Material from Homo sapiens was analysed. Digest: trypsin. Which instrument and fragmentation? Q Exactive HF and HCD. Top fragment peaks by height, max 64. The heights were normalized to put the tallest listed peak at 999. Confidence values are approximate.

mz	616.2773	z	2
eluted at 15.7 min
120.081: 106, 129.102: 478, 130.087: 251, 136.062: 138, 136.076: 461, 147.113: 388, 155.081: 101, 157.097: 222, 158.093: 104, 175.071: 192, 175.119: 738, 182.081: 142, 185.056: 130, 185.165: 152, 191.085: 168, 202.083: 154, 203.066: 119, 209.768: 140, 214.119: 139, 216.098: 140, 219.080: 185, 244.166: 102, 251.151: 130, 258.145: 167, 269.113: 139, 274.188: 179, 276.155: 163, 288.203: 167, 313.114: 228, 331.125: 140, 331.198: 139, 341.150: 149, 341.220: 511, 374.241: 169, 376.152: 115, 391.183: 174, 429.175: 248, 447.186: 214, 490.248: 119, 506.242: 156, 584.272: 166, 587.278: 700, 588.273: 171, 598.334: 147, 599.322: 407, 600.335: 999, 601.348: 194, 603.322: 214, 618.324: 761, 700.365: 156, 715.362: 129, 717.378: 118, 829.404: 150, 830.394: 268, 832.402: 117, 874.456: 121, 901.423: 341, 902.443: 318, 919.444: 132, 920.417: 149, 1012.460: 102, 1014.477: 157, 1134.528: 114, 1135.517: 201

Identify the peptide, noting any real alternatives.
{"DSQADDPENIK": 0.99}

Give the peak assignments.
129.10 = y(1)-H2O | 130.09 = y(1)-NH3 | 147.11 = y(1) | 175.07 = a(2) | 185.06 = b(2)-H2O | 203.07 = b(2) | 313.11 = b(3)-H2O | 331.13 = b(3) | 374.24 = y(3) | 506.24 = y(9)-H2O^2 | 600.34 = y(5) | 715.36 = y(6) | 830.39 = y(7) | 901.42 = y(8) | 1012.46 = y(9)-NH3